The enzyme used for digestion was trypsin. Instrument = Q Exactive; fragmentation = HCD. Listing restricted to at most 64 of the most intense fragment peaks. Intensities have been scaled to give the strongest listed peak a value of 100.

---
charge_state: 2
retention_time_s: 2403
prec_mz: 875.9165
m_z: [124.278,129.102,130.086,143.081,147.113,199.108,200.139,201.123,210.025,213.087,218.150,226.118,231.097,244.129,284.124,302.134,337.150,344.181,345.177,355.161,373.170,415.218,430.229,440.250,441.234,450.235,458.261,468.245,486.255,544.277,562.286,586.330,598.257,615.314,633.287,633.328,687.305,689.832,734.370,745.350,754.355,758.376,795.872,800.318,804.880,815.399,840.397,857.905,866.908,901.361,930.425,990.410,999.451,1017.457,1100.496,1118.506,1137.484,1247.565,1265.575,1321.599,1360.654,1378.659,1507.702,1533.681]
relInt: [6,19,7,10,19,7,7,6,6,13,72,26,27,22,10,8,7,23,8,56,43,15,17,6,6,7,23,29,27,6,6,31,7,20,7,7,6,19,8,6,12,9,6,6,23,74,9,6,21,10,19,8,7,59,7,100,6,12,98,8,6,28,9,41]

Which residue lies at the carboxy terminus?
That is lysine (K).

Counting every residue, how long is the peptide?
Number of residues: 17.

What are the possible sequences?
1. AATELFTTDGGDRPDGK [98%]

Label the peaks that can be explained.
147.113 (y1), 1017.457 (y10), 1118.506 (y11), 1265.575 (y12), 633.287 (y12++), 1378.659 (y13), 689.832 (y13++), 1507.702 (y14), 754.355 (y14++), 804.880 (y15++), 840.397 (y16++), 143.081 (b2), 244.129 (b3), 373.170 (b4), 486.255 (b5), 633.328 (b6), 734.370 (b7), 129.102 (y1-H2O), 130.086 (y1-NH3), 302.134 (y3-NH3), 999.451 (y10-H2O), 1100.496 (y11-H2O), 1247.565 (y12-H2O), 1360.654 (y13-H2O), 745.350 (y14-H2O++), 795.872 (y15-H2O++), 226.118 (b3-H2O), 355.161 (b4-H2O), 468.245 (b5-H2O), 615.314 (b6-H2O), 345.177 (a4), 458.261 (a5), 866.908 (precursor-H2O++), 213.087 (internal PD), 231.097 (internal TE), 344.181 (internal TEL), 415.218 (internal ATEL)

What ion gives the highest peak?
The ion y11 accounts for m/z 1118.506: the last 11 residues (TTDGGDRPDGK), charge 1+.

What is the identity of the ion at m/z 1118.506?
Peak m/z 1118.506 -> y11: the last 11 residues (TTDGGDRPDGK), charge 1+.

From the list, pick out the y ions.
y1, y10, y11, y12, y13, y14, y15 and y16.

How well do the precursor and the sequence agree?
From the calculated m/z, 875.9158, an error of +0.9 ppm follows.